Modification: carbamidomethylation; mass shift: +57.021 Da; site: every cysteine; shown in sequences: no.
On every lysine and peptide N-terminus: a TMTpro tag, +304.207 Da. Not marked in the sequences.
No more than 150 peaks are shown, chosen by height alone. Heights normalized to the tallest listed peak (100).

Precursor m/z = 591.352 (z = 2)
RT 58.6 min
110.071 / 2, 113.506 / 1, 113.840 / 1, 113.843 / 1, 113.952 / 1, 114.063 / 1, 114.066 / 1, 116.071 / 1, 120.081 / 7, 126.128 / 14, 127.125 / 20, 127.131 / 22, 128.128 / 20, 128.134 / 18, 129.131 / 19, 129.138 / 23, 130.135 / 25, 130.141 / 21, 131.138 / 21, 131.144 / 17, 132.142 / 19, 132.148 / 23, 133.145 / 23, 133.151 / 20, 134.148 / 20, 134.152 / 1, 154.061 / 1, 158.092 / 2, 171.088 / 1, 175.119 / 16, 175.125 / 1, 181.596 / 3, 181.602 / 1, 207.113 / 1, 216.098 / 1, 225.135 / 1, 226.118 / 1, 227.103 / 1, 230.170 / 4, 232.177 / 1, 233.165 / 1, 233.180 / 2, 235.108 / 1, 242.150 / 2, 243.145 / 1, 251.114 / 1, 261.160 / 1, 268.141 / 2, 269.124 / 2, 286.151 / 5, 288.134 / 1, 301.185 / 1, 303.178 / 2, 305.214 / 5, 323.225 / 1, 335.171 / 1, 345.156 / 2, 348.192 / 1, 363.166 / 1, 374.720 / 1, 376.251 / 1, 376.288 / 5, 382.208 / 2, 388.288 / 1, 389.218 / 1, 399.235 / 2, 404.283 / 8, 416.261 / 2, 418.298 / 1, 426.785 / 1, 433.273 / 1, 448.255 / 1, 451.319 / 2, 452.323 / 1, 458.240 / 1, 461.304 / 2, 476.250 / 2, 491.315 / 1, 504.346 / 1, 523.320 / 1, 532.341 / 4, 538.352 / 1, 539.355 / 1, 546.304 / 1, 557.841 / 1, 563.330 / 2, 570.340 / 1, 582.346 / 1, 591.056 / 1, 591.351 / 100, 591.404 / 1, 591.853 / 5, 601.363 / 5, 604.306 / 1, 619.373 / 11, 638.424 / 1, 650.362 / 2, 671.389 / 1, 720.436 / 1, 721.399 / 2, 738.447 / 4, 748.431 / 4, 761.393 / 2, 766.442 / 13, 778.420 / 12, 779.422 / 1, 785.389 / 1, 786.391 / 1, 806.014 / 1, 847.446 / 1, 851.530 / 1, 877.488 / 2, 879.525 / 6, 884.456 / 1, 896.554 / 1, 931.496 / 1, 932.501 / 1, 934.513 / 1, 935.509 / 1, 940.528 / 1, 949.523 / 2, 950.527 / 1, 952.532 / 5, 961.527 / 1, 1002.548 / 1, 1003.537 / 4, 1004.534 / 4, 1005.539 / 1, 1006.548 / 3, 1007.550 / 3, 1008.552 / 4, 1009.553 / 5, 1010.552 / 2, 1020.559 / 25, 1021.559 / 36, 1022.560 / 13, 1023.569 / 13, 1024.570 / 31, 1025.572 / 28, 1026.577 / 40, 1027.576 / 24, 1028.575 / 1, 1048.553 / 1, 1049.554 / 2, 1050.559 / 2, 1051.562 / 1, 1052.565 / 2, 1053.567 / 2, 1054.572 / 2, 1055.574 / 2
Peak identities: 175.119: y(1)+ | 303.178: y(2)+ | 416.261: y(3)+ | 563.330: y(4)+ | 650.362: y(5)+ | 721.399: y(6)+ | 778.420: y(7)+ | 404.283: b(1)+ | 461.304: b(2)+ | 532.341: b(3)+ | 619.373: b(4)+ | 766.442: b(5)+ | 879.525: b(6)+ | 158.092: y(1)-NH3+ | 286.151: y(2)-NH3+ | 399.235: y(3)-NH3+ | 546.304: y(4)-NH3+ | 761.393: y(7)-NH3+ | 601.363: b(4)-H2O+ | 748.431: b(5)-H2O+ | 376.288: a(1)+ | 504.346: a(3)+ | 738.447: a(5)+ | 851.530: a(6)+ | 582.346: parent-H2O++ | 591.351: parent++ | 216.098: GAS internal | 348.192: SFL internal | 363.166: GASF internal | 389.218: FLQ internal | 476.250: SFLQ internal | 120.081: imm F | 305.214: intact tag | 126.128: reporter ion | 127.125: reporter ion | 127.131: reporter ion | 128.128: reporter ion | 128.134: reporter ion | 129.131: reporter ion | 129.138: reporter ion | 130.135: reporter ion | 130.141: reporter ion | 131.138: reporter ion | 131.144: reporter ion | 132.142: reporter ion | 132.148: reporter ion | 133.145: reporter ion | 133.151: reporter ion | 134.148: reporter ion | 134.152: reporter ion | 591.853: parent++ iso1 | 779.422: y(7)+ iso1
Sequence: VGASFLQR
Certainty: very high, 99%
Could also be: none found
Modifications: only the fixed ones; Cleavages seen: 7 of 7; Protein match: Aspartate aminotransferase, mitochondrial (Got2, P05202); Location: 140-147; Neutral mass: 1180.689 Da

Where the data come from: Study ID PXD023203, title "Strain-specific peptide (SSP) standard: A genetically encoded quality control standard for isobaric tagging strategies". Taxon: Mus musculus. Sample conditions: material: liver; mixed channels: liver from 8 mouse strains (129S1/SvImJ, A/J, C57BL/6J, CAST/EiJ, NOD/ShiLtJ, NZO/HlLtJ, PWK/PhJ, WSB/EiJ). Proteins were cut into peptides with trypsin. Instrument: Orbitrap Eclipse, HCD.